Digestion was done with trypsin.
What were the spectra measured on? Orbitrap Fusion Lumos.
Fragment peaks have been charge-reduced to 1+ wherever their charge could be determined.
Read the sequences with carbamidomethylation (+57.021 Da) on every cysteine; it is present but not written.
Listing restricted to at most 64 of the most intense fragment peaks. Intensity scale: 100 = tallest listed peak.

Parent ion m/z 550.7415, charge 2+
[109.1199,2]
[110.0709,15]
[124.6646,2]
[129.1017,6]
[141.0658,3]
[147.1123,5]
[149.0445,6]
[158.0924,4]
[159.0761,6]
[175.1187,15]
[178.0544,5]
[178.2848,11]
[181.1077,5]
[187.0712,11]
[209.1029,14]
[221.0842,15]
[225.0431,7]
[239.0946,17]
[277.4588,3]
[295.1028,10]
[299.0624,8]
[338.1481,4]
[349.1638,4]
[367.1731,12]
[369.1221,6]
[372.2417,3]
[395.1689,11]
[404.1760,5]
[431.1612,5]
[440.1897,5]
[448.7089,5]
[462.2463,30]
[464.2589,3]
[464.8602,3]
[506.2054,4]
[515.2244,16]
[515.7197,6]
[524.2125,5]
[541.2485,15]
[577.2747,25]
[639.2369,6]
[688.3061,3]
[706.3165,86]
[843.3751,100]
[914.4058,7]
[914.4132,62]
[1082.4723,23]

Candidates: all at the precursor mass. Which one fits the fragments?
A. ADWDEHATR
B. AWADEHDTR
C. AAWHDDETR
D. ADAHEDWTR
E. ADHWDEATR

Option D, ADAHEDWTR. b and y ions matched to peaks: 4 for A, 3 for B, 2 for C, 11 for D and 4 for E.

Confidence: 99%
Fragment ions: 110.0709 (imm. H) | 158.0924 (y1-NH3+) | 159.0761 (a2+) | 175.1187 (y1+) | 181.1077 (int. AH-CO) | 187.0712 (b2+) | 209.1029 (int. AH) | 338.1481 (int. AHE) | 367.1731 (a4+) | 395.1689 (b4+) | 448.7089 (y7-H2O++) | 462.2463 (y3+) | 506.2054 (b5-H2O+) | 515.2244 (y8++) | 524.2125 (b5+) | 577.2747 (y4+) | 639.2369 (b6+) | 688.3061 (y5-H2O+) | 706.3165 (y5+) | 843.3751 (y6+) | 914.4132 (y7+)